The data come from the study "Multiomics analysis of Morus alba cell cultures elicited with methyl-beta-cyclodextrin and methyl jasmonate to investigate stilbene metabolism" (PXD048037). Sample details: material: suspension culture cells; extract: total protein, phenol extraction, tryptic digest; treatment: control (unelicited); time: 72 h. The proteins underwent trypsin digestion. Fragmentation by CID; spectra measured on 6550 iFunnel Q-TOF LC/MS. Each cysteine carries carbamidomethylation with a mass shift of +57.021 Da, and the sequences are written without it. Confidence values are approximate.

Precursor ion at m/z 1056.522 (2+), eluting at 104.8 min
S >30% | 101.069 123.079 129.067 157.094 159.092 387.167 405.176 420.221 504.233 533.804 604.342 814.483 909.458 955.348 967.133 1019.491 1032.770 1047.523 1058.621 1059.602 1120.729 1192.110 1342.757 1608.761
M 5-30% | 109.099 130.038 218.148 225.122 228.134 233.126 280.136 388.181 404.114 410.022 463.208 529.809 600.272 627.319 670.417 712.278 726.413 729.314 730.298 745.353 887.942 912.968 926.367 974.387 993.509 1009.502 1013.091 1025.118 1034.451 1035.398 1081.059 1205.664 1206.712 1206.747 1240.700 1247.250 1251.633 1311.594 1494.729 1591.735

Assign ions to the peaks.
420.221 is y3 | 604.342 is y5 | 814.483 is y7 | 1058.621 is y9 | 529.809 is y9++ | 1205.664 is y10 | 1494.729 is y12 | 1608.761 is y13 | 405.176 is b3 | 504.233 is b4 | 1591.735 is y13-NH3 | 909.458 is y15-H2O++ | 387.167 is b3-H2O | 600.272 is b5-H2O | 729.314 is b6-H2O | 730.298 is b6-NH3 | 1047.523 is precursor-H2O++ | 101.069 is Q immonium | 159.092 is W immonium

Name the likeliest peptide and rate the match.
EFQVNECFPFPIALSWK
Certainty: 0.99
Lower-ranked matches: none

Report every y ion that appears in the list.
y3, y5, y7, y9, y10, y12 and y13.